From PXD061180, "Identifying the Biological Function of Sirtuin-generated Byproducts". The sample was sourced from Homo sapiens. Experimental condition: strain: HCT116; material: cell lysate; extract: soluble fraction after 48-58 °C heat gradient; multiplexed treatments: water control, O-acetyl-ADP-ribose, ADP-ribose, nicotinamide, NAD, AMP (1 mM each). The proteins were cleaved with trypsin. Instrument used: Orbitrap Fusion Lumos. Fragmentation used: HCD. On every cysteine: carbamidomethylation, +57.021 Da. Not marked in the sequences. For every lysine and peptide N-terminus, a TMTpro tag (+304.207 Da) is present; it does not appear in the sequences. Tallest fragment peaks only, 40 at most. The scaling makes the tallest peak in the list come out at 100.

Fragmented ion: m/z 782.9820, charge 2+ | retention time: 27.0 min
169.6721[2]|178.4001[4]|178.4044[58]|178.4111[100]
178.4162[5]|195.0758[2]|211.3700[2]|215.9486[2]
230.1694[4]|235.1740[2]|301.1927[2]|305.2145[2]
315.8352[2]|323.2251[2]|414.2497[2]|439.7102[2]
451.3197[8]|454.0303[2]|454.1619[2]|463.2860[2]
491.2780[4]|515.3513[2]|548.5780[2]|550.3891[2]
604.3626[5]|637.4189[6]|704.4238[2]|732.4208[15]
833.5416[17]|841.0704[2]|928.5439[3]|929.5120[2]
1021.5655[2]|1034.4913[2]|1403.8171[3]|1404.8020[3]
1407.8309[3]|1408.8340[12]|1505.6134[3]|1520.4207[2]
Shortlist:
1. GEIQPVSVK (prob. 99%)
Modifications: only the fixed ones; Chemical formula: C58[13C]14H123N13[15N]4O20; Calculated mass: 1563.9481 Da; Mass error: +0.8 ppm; Intensity explained: 23%; Bonds covered: 6 of 8; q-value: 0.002; Source protein: 10 kDa heat shock protein, mitochondrial (HSPE1, P61604); Position in protein: 58-66; Cleavage: one end was not made by the enzyme
Peak annotations: 833.5416 is y5 | 732.4208 is b4 | 451.3197 is y1 | 637.4189 is y3 | 604.3626 is b3 | 491.2780 is b2 | 928.5439 is b6 | 704.4238 is a4 | 305.2145 is tag ion | 463.2860 is a2 | 550.3891 is y2